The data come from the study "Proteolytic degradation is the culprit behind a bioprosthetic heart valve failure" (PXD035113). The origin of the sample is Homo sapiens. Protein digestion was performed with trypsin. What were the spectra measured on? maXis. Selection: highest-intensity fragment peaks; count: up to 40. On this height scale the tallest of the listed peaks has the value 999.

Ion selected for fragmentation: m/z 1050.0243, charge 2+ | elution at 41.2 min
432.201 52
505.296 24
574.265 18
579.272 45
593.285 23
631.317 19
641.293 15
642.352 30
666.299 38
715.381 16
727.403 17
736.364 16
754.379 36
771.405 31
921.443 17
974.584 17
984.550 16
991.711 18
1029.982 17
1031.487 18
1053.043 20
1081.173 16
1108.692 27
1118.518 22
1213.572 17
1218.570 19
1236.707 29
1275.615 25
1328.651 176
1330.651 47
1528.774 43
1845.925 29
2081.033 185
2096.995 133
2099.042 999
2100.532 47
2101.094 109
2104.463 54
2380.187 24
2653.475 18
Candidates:
1. QGLSGQSLPLGFTFSFPC[+57.0215]R (fairly confident)
PTMs: carbamidomethylation on C18
Elemental formula: C95H143N25O27S
Matched intensity: 59%
Bond coverage: 6 of 18
Protein: Hexokinase-3 (HK3, P52790)
Neutral mass: 2098.034 Da
Order not shown by the fragments: Q1-Q6, S7-L8, P9-L10, G11-F14, P17-R19
Explained peaks:
  432.20 y_3
  579.27 y_4
  666.30 y_5
  1118.52 y_9
  1328.65 y_11
  1528.77 y_13
  771.41 b_8
  1213.57 y_10-H2O
  641.29 b_7-NH3
  754.38 b_8-NH3
  2099.04 p